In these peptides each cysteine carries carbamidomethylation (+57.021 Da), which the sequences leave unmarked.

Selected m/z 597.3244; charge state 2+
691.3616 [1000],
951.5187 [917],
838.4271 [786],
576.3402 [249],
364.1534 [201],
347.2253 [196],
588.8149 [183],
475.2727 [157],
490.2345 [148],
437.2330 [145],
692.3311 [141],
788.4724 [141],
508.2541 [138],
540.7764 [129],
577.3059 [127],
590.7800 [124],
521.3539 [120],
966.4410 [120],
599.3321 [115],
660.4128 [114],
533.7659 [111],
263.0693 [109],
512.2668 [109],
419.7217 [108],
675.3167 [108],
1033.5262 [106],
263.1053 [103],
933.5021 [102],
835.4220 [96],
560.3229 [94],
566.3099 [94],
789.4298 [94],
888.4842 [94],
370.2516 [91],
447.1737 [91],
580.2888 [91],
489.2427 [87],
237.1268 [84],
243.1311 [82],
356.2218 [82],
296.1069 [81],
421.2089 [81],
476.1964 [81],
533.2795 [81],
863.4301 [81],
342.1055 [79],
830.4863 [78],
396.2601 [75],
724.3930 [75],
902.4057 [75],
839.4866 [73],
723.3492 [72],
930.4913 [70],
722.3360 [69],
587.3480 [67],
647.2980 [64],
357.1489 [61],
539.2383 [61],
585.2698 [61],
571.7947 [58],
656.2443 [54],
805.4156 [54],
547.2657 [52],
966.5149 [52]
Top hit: EIIFDTSQIK
Confidence: 0.90
Modified residues: none
Formula: C54H88N12O18
Monoisotopic mass: 1192.6340 Da
Explained intensity: 42%
Backbone bonds with an ion: 4 of 9
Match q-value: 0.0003
From protein: Cl-channel, voltage-gated family protein (Fjoh_4402, A5FBK4)
Measured neutral mass: 1192.634 Da
Ions assigned: 243.1311: b2 | 356.2218: b3 | 364.1534: int(FDT) | 419.7217: y7^2 | 576.3402: y5 | 588.8149: precursor-NH3^2 | 691.3616: y6 | 838.4271: y7 | 933.5021: y8-H2O | 951.5187: y8

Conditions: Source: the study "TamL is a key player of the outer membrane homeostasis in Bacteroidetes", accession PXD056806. The origin of the sample is Flavobacterium johnsoniae. Enzyme: trypsin. Spectra from timsTOF Pro.